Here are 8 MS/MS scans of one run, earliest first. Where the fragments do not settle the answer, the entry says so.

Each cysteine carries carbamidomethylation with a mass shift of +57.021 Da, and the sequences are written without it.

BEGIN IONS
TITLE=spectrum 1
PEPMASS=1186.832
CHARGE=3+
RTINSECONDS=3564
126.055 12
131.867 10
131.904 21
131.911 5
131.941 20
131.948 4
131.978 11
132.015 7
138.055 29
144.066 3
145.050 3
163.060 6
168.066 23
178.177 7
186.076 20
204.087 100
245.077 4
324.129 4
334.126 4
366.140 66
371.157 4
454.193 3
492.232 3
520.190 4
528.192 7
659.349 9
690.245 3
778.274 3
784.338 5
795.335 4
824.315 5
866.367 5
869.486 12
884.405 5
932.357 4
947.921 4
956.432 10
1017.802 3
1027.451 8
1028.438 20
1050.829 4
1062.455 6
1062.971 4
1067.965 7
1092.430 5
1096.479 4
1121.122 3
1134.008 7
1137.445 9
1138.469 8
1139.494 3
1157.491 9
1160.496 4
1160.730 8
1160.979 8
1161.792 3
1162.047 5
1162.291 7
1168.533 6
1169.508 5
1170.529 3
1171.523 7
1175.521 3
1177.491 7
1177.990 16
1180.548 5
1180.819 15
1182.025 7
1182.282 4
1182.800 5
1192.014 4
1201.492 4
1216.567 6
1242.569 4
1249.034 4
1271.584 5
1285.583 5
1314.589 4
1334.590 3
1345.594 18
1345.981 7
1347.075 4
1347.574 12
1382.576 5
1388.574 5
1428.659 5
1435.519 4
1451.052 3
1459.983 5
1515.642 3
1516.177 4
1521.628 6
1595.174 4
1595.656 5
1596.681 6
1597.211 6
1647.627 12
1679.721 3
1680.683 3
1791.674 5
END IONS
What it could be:
#1 TPGDFNYAYQKPENAAGSPDEEDYDYESQ[Deamidated]EK 0.80
Observed mass: 3557.474 Da
Assigned peaks: 1180.819 [parent-H2O(3+)]; 1647.627 [y13]; 956.432 [b18(2+)]; 1157.491 [b10]; 1137.445 [y20(2+)]; 1062.455 [b20(2+)]; 1285.583 [b11]; 884.405 [b16(2+)]; 1791.674 [y15]; 824.315 [y13(2+)]; 1382.576 [y24(2+)]; 784.338 [y6]; 866.367 [b8]; 947.921 [b18-NH3(2+)]; 1201.492 [y21(2+)]; 795.335 [b7]; 371.157 [b4]; 1347.075 [y23(2+)]; 1249.034 [b23(2+)]; 1435.519 [y11]; 1679.721 [b15-NH3]; 1139.494 [b10-H2O]; 1680.683 [y29(2+)]; 492.232 [y4]

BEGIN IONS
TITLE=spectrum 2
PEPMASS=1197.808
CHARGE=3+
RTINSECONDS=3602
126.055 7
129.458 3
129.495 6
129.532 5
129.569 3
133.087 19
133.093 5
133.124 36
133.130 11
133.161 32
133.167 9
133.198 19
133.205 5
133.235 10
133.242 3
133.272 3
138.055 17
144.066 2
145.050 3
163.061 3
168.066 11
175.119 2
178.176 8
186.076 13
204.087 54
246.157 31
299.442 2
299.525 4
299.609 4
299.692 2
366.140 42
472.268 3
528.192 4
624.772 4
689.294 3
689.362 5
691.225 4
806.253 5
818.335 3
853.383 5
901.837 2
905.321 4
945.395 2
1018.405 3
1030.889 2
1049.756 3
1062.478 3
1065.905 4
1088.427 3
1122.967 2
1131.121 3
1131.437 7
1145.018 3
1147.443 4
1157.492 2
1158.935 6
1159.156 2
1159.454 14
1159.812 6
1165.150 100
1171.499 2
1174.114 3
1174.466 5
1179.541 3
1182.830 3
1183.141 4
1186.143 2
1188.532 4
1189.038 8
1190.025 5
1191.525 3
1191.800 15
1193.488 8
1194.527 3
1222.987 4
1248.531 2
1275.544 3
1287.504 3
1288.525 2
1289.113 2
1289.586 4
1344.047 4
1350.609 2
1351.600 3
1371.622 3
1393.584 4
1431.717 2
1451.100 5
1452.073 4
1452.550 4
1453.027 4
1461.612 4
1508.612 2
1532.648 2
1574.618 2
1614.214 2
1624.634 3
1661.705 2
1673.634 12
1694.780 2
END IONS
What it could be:
#1 AEEDMDDVLEKGEAEQS[Phospho]EEEGEEEDKAEDAR 0.98
Intensity explained: 34%; Observed mass: 3590.402 Da
Assigned peaks: 1165.150 [parent-H3PO4(3+)]; 246.157 [y2]; 1191.800 [parent-H2O(3+)]; 1673.634 [b29(2+)]; 1158.935 [y20(2+)]; 1451.100 [y25(2+)]; 689.362 [y6]; 806.253 [b7]; 1393.584 [y24(2+)]; 1222.987 [y21(2+)]; 624.772 [y11(2+)]; 1147.443 [b10]; 1065.905 [y18(2+)]; 905.321 [b8]; 691.225 [b6]; 1344.047 [y23(2+)]; 1461.612 [b13]; 1287.504 [y22(2+)]; 689.294 [y12(2+)]; 1275.544 [b11]; 1191.525 [y10]; 818.335 [y14(2+)]; 1018.405 [b9]; 1624.634 [b29-H3PO4(2+)]; 1062.478 [y9]; 1248.531 [y11]; 901.837 [y15(2+)]; 175.119 [y1]; 1532.648 [b14]; 1661.705 [b15]; 1508.612 [y26(2+)]

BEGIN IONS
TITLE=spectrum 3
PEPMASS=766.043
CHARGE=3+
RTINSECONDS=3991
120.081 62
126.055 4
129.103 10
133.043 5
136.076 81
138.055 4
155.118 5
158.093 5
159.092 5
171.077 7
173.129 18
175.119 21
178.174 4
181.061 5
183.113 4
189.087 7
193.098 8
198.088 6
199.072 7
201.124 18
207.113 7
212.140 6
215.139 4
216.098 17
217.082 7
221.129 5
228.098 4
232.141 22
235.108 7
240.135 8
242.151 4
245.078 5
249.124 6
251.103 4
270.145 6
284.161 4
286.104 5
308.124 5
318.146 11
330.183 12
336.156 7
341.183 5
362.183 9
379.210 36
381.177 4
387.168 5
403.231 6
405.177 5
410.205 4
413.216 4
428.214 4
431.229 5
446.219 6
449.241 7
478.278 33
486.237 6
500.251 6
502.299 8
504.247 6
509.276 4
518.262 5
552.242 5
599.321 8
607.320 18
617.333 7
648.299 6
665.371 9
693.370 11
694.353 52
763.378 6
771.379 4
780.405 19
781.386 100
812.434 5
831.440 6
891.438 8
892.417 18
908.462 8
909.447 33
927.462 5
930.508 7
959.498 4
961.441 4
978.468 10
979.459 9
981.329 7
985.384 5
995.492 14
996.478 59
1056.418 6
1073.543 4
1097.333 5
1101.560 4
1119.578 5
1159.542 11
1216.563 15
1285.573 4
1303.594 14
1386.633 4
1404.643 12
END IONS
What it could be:
#1 LSFTSVGSITSGYSQSSQ[Deamidated]VFGR 0.99
Intensity explained: 73%; Observed mass: 2295.107 Da
Assigned peaks: 781.386 [y7]; 136.076 [imm(Y)]; 120.081 [imm(F)]; 996.478 [y9]; 694.353 [y6]; 379.210 [y3]; 478.278 [y4]; 909.447 [y8]; 232.141 [y2]; 175.119 [y1]; 607.320 [y5]; 201.124 [b2]; 173.129 [a2]; 892.417 [y8-NH3]; 216.098 [int. SQ]; 1216.563 [y11]; 1303.594 [y12]; 1404.643 [y13]; 330.183 [b3-H2O]; 318.146 [int. SFT-H2O]; 1159.542 [y10]; 978.468 [y9-H2O]; 979.459 [y9-NH3]; 362.183 [y3-NH3]; 891.438 [y8-H2O]; 171.077 [int. TS-H2O]; 217.082 [int. SQ[Deamidated]]; 617.333 [b6-H2O]; 449.241 [b4]; 199.072 [int. SQ[Deamidated]-H2O]; 336.156 [int. SFT]; 207.113 [int. SF-CO]; 235.108 [int. SF]; 189.087 [int. TS]; 249.124 [int. FT]; 763.378 [y7-H2O]; 446.219 [y8-H2O(2+)]; 198.088 [int. SQ-H2O]; 518.262 [b5-H2O]; 221.129 [int. FT-CO]; 158.093 [y1-NH3]; 1119.578 [b12-H2O]; 431.229 [b4-H2O]; 308.124 [int. SGY]; 183.113 [b2-H2O]; 1386.633 [y13-H2O]; 215.139 [int. IT]; 251.103 [int. YS]; 1285.573 [y12-H2O]

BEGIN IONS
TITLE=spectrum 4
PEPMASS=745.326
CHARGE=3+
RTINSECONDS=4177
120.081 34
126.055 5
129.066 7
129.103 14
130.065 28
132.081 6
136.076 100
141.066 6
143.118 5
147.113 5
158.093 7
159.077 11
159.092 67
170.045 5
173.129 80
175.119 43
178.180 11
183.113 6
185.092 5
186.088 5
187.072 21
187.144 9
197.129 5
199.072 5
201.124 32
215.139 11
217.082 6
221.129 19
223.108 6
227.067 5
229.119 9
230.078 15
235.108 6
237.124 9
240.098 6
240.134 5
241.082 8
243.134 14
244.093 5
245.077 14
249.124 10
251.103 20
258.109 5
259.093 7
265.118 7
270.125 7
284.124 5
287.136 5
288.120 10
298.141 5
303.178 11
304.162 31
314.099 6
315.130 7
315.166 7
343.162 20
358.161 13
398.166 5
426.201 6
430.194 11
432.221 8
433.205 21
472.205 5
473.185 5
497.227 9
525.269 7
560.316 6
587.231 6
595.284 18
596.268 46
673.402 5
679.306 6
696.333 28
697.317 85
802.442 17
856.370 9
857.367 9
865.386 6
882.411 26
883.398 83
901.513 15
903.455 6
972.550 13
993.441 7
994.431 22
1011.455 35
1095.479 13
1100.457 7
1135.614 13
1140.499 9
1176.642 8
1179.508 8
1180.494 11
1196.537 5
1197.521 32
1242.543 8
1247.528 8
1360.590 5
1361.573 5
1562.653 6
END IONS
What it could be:
#1 TVNDLEDSYGQ[Deamidated]QWTYEQ[Deamidated]R 0.98
Intensity explained: 68%; Observed mass: 2232.956 Da
Assigned peaks: 136.076 [imm(Y)]; 697.317 [y5]; 883.398 [y6]; 173.129 [a2]; 159.092 [imm(W)]; 596.268 [y4]; 175.119 [y1]; 1011.455 [y7]; 1197.521 [y9]; 201.124 [b2]; 304.162 [y2]; 994.431 [y7-NH3]; 433.205 [y3]; 187.072 [int. GQ[Deamidated]]; 251.103 [int. SY]; 343.162 [int. NDL]; 230.078 [int. ND]; 243.134 [int. LE]; 245.077 [int. ED]; 358.161 [int. DLE]; 159.077 [int. GQ[Deamidated]-CO]; 215.139 [int. LE-CO]; 1180.494 [y9-NH3]; 430.194 [b4]; 1140.499 [y8]; 237.124 [int. TY-CO]; 229.119 [int. DL]; 497.227 [y7-H2O(2+)]; 857.367 [b8-H2O 13C]; 856.370 [b8-H2O]; 1179.508 [y9-H2O]; 241.082 [int. EQ[Deamidated]-H2O]; 259.093 [int. EQ[Deamidated]]; 993.441 [y7-H2O]; 315.130 [int. GQ[Deamidated]Q]; 315.166 [b3]; 525.269 [b5-H2O]; 265.118 [int. TY]; 158.093 [y1-NH3]; 865.386 [y6-H2O]; 223.108 [int. SY-CO]; 679.306 [y5-H2O]; 183.113 [b2-H2O]; 217.082 [int. ED-CO]; 1562.653 [y12]; 298.141 [b3-NH3]; 472.205 [int. NDLE]; 287.136 [y2-NH3]; 473.185 [int. DLED]; 258.109 [int. Q[Deamidated]Q]; 1360.590 [y10]; 227.067 [int. ED-H2O]

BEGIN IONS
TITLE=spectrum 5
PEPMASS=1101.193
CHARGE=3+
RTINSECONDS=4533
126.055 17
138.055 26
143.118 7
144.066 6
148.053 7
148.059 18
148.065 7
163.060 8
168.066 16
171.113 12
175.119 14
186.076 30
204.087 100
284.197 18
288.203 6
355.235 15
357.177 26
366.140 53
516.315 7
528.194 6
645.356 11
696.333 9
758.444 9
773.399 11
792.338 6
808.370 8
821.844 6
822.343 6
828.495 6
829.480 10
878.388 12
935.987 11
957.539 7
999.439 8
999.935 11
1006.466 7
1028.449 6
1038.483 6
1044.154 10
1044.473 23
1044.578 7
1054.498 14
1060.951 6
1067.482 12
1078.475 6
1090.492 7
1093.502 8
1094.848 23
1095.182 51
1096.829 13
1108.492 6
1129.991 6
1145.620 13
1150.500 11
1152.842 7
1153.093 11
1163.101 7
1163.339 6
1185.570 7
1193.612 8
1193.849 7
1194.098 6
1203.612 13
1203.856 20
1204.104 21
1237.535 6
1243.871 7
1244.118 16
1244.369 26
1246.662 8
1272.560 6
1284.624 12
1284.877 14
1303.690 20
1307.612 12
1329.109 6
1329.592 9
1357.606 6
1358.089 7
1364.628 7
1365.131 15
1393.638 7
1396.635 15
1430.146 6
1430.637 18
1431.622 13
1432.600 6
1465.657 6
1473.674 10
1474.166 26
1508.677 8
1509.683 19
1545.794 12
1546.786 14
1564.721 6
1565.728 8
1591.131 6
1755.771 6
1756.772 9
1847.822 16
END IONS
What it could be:
#1 AVLASMDNENM[Oxidation]HTPDIGGQGTTSQAIQ[Deamidated]DIIR via the M+1 peak 0.85
Intensity explained: 37%; Observed mass: 3300.557 Da (M+1 peak)
Assigned peaks: 1095.182 [parent-NH3(3+)]; 1474.166 [y27(2+) 13C]; 1094.848 [parent-H2O(3+)]; 1303.690 [y12]; 1430.637 [y26(2+) 13C]; 284.197 [b3]; 1365.131 [y25(2+) 13C]; 355.235 [b4]; 175.119 [y1]; 1546.786 [y15 13C]; 1145.620 [y10]; 171.113 [b2]; 1545.794 [y15]; 878.388 [b16(2+)]; 935.987 [y18(2+)]; 773.399 [y15(2+)]; 999.935 [b19(2+) 13C]; 645.356 [y5]; 1473.674 [y27(2+)]; 1044.154 [y29(3+)]; 829.480 [y7]; 1756.772 [b16 13C]; 758.444 [y6]; 1246.662 [y11]; 999.439 [b19(2+)]; 1565.728 [y29(2+)]; 1364.628 [y25(2+)]; 143.118 [a2]; 1185.570 [y22(2+)]; 516.315 [y4]; 957.539 [y8]; 1044.578 [y9]; 1006.466 [y28(3+)]; 1755.771 [b16]; 822.343 [b15(2+) 13C]; 1078.475 [b21(2+)]; 288.203 [y2]; 1430.146 [y26(2+)]; 821.844 [b15(2+)]

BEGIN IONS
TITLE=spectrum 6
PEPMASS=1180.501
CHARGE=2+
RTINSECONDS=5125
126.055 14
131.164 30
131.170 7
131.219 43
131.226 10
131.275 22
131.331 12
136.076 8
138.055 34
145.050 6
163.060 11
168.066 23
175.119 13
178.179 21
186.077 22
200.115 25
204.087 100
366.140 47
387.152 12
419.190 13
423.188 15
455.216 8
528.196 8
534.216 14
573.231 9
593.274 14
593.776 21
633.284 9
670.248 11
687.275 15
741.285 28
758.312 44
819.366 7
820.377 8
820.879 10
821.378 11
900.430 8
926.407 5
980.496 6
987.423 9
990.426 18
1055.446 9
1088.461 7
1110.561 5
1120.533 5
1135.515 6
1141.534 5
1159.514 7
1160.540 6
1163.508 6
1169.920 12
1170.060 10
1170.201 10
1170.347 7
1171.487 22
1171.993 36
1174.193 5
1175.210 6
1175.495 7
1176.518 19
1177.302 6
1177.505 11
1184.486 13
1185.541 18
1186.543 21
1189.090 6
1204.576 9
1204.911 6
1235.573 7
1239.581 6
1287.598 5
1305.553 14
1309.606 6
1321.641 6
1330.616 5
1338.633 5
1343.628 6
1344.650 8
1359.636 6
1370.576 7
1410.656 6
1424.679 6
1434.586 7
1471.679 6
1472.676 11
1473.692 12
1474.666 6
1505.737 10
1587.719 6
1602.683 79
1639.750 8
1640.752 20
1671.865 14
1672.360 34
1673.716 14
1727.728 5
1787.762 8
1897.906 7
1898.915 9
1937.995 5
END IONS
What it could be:
#1 PSSDWNAPAEEWGNWVDEDR 0.99
Intensity explained: 32%; Observed mass: 2358.987 Da
Assigned peaks: 1602.683 [y13]; 758.312 [b7]; 1171.993 [parent-NH3(2+)]; 741.285 [b7-NH3]; 1171.487 [parent-H2O(2+)]; 1176.518 [y9]; 990.426 [y8]; 687.275 [b6]; 1673.716 [y14]; 1305.553 [y10]; 534.216 [y4]; 419.190 [y3]; 175.119 [y1]; 1184.486 [b11]; 387.152 [b4]; 670.248 [b6-NH3]; 987.423 [y16(2+)]; 573.231 [b5]; 1055.446 [b10]; 633.284 [y5]; 1787.762 [y15]; 1434.586 [y11]; 1088.461 [y18(2+)]; 819.366 [y6]; 1370.576 [b12]; 1727.728 [b15]; 926.407 [b9]

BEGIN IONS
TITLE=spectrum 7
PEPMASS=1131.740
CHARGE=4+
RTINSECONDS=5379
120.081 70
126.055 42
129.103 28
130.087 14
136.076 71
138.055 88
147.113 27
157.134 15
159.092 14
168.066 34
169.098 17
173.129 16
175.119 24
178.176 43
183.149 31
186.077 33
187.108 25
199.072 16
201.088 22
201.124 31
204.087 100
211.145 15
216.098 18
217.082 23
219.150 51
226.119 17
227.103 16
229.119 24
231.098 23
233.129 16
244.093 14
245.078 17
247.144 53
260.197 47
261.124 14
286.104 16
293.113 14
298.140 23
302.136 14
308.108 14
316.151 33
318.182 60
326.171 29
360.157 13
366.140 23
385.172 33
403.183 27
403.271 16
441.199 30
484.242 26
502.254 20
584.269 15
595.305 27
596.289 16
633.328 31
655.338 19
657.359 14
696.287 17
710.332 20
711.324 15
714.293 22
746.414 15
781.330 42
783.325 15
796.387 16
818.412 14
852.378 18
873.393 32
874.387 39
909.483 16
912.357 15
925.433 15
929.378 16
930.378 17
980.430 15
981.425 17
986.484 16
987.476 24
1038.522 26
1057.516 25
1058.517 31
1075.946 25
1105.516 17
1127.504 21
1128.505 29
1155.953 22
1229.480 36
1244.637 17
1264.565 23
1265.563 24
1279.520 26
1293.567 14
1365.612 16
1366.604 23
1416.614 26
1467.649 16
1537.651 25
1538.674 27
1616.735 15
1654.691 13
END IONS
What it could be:
#1 FVAISDLYEPIDDGSESQVFCSCSYDATTHFETTCN[Deamidated]DIK via the M+1 peak 0.90
Intensity explained: 34%; Observed mass: 4522.931 Da (M+1 peak)
Assigned peaks: 136.076 [imm(Y)]; 120.081 [imm(F)]; 318.182 [b3]; 247.144 [b2]; 219.150 [a2]; 260.197 [y2]; 1229.480 [y20(2+)]; 316.151 [int. ISD]; 633.328 [b6]; 441.199 [int. PIDD]; 326.171 [int. PID]; 1128.505 [y9]; 129.103 [y1-H2O]; 147.113 [y1]; 1538.674 [y13]; 1038.522 [b9]; 1075.946 [y18(2+)]; 1265.563 [y10]; 298.140 [int. ISD-H2O]; 1366.604 [y11]; 1155.953 [y19(2+)]; 852.378 [y7]; 981.425 [y8]; 1467.649 [y12]; 909.483 [b8]; 746.414 [b7]; 130.087 [y1-NH3]

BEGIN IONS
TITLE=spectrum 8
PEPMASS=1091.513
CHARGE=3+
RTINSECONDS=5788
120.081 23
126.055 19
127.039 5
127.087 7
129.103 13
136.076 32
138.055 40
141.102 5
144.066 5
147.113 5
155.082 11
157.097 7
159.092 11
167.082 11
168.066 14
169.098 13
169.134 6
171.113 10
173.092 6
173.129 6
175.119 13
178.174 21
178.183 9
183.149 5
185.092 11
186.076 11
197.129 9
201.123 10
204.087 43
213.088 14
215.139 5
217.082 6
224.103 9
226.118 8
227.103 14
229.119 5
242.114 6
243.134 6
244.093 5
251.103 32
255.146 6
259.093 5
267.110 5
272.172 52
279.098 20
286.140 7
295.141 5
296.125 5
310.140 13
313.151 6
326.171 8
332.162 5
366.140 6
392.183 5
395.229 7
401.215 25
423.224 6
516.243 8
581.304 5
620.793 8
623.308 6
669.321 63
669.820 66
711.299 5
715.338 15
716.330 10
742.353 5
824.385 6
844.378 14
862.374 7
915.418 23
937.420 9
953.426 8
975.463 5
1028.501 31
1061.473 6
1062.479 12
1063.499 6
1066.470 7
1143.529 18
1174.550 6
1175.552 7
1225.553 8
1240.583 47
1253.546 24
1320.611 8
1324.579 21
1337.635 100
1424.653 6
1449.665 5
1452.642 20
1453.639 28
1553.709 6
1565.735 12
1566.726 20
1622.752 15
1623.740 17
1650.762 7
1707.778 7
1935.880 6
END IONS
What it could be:
#1 DYLGDFIEHYAQLGPSQ[Deamidated]PPDLAQ[Deamidated]AQDEPR 0.90
#2 DYLGDFIEHYAQLGPSQ[Deamidated]PPDLAQAQ[Deamidated]DEPR 0.05
Intensity explained: 71%; Observed mass: 3271.517 Da
Assigned peaks for the leading candidate: 1337.635 [y12]; 669.820 [y12(2+) 13C]; 669.321 [y12(2+)]; 272.172 [y2]; 1240.583 [y11]; 251.103 [a2]; 136.076 [imm(Y)]; 1028.501 [y9]; 1453.639 [b12 13C]; 401.215 [y3]; 1253.546 [b10]; 915.418 [y8]; 120.081 [imm(F)]; 1324.579 [b11]; 1452.642 [b12]; 279.098 [b2]; 1566.726 [b13 13C]; 1143.529 [y10]; 715.338 [y6]; 1622.752 [b14]; 227.103 [int. Q[Deamidated]P]; 844.378 [y7]; 213.088 [int. PD]; 310.140 [int. PPD]; 175.119 [y1]; 1565.735 [b13]; 155.082 [int. GP]; 185.092 [int. PS]; 167.082 [int. PS-H2O]; 171.113 [int. LG]; 201.123 [int. DL-CO]; 224.103 [int. GPS-H2O]; 326.171 [int. PDL]; 516.243 [y4]; 1320.611 [y12-NH3]; 953.426 [b8]; 620.793 [y11(2+)]; 1225.553 [a10]; 127.087 [int. GP-CO]; 1650.762 [y15]; 1707.778 [y16]; 157.097 [int. PS-CO]; 286.140 [int. LGD]; 1424.653 [a12]; 217.082 [int. SQ[Deamidated]]; 242.114 [int. GPS]; 423.224 [int. PPDL]; 1553.709 [y14]; 243.134 [int. IE]; 623.308 [int. PPDLAQ[Deamidated]]; 1935.880 [b17]; 824.385 [b7]; 255.146 [y2-NH3]; 392.183 [b3]; 711.299 [b6]; 244.093 [int. QD]; 215.139 [int. IE-CO]; 229.119 [int. DL]; 267.110 [int. EH]

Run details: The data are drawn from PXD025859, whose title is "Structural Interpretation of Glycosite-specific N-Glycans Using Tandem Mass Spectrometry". Proteins reduced (DTT), alkylated (iodoacetamide), trypsin digested twice, desalted on C18/HLB; intact glycopeptides enriched by Oasis MAX and/or ZIC-HILIC in different orders; some treated with exoglycosidases; LC-MS/MS on Orbitrap Fusion Lumos with stepped collision energy. Conditions of this sample: organism: Mus musculus; material: brain; treatment: sialidase. Enzyme: trypsin. Acquired on Orbitrap Fusion Lumos with HCD.